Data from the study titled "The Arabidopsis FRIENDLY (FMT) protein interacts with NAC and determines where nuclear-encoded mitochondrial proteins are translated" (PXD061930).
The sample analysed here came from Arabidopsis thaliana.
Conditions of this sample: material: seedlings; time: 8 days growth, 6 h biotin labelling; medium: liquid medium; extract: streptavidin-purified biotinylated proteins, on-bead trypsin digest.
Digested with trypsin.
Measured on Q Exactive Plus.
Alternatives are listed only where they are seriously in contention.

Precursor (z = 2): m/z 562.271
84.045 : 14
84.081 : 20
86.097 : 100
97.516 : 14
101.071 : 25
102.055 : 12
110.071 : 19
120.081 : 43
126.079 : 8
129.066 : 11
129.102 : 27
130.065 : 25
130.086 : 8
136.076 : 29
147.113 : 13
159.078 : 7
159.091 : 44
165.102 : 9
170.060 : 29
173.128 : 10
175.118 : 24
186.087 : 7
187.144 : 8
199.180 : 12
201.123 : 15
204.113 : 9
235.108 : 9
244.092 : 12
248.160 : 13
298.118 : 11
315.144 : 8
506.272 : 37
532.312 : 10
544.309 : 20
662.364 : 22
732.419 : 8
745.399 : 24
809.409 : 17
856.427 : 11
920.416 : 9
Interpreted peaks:
- y1, 175.118
- y4, 506.272
- y6, 662.364
- y7, 809.409
- b2, 315.144
- y7-CH4SO, 745.399
- y8-NH3, 920.416
- b2-NH3, 298.118
- imm Q-NH3, 84.045
- imm Q, 101.071
- imm F, 120.081
- imm W, 159.091
Sequence: WQM(+15.99)GVPSFR 99%
Theoretical neutral mass: 1122.5280 Da
Intensity explained: 37%
Residues whose order the peaks leave open: W1-Q2, G4-V5, P6-F8